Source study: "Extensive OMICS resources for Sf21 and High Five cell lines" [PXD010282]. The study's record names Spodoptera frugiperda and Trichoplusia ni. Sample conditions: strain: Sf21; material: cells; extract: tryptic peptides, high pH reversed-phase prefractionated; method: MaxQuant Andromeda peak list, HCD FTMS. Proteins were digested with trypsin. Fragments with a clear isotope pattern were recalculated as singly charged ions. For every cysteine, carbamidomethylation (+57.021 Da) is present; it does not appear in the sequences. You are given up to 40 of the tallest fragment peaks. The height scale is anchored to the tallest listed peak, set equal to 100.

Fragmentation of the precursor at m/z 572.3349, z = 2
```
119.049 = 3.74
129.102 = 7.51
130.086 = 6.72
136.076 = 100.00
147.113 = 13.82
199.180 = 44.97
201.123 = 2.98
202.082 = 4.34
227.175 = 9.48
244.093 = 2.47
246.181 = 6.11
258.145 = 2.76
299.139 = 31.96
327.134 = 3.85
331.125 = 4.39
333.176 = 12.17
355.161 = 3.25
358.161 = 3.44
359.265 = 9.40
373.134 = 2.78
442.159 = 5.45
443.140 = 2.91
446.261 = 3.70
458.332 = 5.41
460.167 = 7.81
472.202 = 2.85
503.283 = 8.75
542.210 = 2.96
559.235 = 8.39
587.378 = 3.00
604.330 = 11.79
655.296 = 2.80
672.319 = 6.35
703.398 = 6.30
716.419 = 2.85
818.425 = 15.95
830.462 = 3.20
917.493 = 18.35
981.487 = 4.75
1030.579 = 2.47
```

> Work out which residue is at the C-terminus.
That is lysine (K).

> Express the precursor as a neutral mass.
Result 1142.655 Da; calc: (m/z − 1.00728) × 2.

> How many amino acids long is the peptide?
Number of residues: 10.

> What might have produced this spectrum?
LLSNEEVLVK
Match confidence: 0.99

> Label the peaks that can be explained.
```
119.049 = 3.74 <none>
129.102 = 7.51 <y1-H2O>
130.086 = 6.72 <y1-NH3>
136.076 = 100.00 <none>
147.113 = 13.82 <y1>
199.180 = 44.97 <a2>
201.123 = 2.98 <none>
202.082 = 4.34 <none>
227.175 = 9.48 <b2>
244.093 = 2.47 <none>
246.181 = 6.11 <y2>
258.145 = 2.76 <none>
299.139 = 31.96 <none>
327.134 = 3.85 <none>
331.125 = 4.39 <SNE internal>
333.176 = 12.17 <none>
355.161 = 3.25 <none>
358.161 = 3.44 <EEV internal>
359.265 = 9.40 <y3>
373.134 = 2.78 <NEE internal>
442.159 = 5.45 <none>
443.140 = 2.91 <none>
446.261 = 3.70 <none>
458.332 = 5.41 <y4>
460.167 = 7.81 <SNEE internal>
472.202 = 2.85 <NEEV internal>
503.283 = 8.75 <none>
542.210 = 2.96 <none>
559.235 = 8.39 <none>
587.378 = 3.00 <y5>
604.330 = 11.79 <none>
655.296 = 2.80 <none>
672.319 = 6.35 <none>
703.398 = 6.30 <none>
716.419 = 2.85 <y6>
818.425 = 15.95 <none>
830.462 = 3.20 <y7>
917.493 = 18.35 <y8>
981.487 = 4.75 <none>
1030.579 = 2.47 <y9>
```